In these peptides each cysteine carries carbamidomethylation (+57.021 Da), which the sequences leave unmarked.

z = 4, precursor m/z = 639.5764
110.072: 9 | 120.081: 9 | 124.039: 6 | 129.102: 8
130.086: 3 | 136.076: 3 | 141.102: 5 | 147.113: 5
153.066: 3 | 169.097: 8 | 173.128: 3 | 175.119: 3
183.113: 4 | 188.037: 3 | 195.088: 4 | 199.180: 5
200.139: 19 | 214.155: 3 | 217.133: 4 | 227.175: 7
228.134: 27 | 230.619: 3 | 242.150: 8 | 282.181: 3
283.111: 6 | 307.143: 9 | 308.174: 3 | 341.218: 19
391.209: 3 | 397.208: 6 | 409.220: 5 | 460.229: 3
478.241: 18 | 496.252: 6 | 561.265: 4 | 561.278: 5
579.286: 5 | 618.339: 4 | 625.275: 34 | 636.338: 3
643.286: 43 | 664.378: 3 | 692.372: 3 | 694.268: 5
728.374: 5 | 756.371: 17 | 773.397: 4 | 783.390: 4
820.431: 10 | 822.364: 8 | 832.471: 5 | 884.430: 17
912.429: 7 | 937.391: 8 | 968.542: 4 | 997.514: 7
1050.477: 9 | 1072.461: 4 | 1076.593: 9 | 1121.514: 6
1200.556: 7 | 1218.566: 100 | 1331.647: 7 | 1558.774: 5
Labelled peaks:
147.113,y1
307.143,y2
694.268,y5
822.364,y6
937.391,y7
1050.477,y8
1121.514,y9
561.265,y9^2
1218.566,y10
1331.647,y11
1558.774,y13
195.088,b2
308.174,b3
409.220,b4
496.252,b5
643.286,b6
756.371,b7
884.430,b8
997.514,b9
129.102,y1-H2O
130.086,y1-NH3
1200.556,y10-H2O
391.209,b4-H2O
478.241,b5-H2O
579.286,b6-CH4SO
625.275,b6-H2O
692.372,b7-CH4SO
820.431,b8-CH4SO
728.374,a7
141.102,PA-CO internal
169.097,PA internal
199.180,LL-CO internal
200.139,LN-CO internal
214.155,LQ-CO internal
227.175,LL internal
228.134,LN internal
242.150,LQ internal
282.181,IPA internal
341.218,LLN internal
397.208,PALD internal
110.072,imm. H
Peptide candidates: {"HGLTSM(ox)LQLLNIPALDKEEECK": 0.99}
Precursor mass error: -0.2 ppm
Explained intensity: 83%
Bonds covered: 17 of 21

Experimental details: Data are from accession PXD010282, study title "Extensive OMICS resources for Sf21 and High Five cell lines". Species in the dataset: Spodoptera frugiperda and Trichoplusia ni. Proteins were proteolysed with trypsin. Note that fragments of known charge are reported as if singly charged.